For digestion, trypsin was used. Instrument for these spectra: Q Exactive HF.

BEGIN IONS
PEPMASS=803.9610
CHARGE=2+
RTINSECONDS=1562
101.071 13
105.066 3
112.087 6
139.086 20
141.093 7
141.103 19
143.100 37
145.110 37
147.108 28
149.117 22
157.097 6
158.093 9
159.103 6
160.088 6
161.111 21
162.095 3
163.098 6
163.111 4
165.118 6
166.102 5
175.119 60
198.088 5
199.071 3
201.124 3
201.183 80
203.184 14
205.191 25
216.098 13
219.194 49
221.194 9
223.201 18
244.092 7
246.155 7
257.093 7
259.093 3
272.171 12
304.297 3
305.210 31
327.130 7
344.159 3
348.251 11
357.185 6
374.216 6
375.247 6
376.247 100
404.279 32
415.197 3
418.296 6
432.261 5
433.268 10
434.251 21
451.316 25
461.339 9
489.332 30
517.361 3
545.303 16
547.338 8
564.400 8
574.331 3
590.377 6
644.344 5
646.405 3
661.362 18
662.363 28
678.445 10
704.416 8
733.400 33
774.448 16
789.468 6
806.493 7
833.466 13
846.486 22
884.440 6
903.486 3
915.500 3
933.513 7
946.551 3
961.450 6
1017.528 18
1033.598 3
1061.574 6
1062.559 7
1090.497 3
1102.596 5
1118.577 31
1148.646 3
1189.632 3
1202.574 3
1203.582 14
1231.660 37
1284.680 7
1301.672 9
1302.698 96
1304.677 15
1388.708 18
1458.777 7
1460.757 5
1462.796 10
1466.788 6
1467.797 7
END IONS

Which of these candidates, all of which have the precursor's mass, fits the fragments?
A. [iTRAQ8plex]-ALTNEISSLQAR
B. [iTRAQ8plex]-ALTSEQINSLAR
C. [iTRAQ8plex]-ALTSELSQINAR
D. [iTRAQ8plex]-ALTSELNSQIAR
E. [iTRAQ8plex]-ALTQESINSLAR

Which one? A, [iTRAQ8plex]-ALTNEISSLQAR. Matched b and y ion counts: 17 for A, 8 for B, 8 for C, 10 for D and 8 for E.

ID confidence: 90%
Marked peaks:
- imm. Q, 101.071
- imm. R-NH3, 112.087
- y1-NH3, 158.093
- y1, 175.119
- y2, 246.155
- intact tag, 305.210
- a1, 348.251
- y3-NH3, 357.185
- y3, 374.216
- b1, 376.247
- a2, 461.339
- b2, 489.332
- y5, 574.331
- b3, 590.377
- y6-NH3, 644.344
- y6, 661.362
- b4, 704.416
- y7, 774.448
- b5, 833.466
- y8, 903.486
- b6, 946.551
- y9, 1017.528
- b7, 1033.598
- b8-H2O, 1102.596
- y10, 1118.577
- y11, 1231.660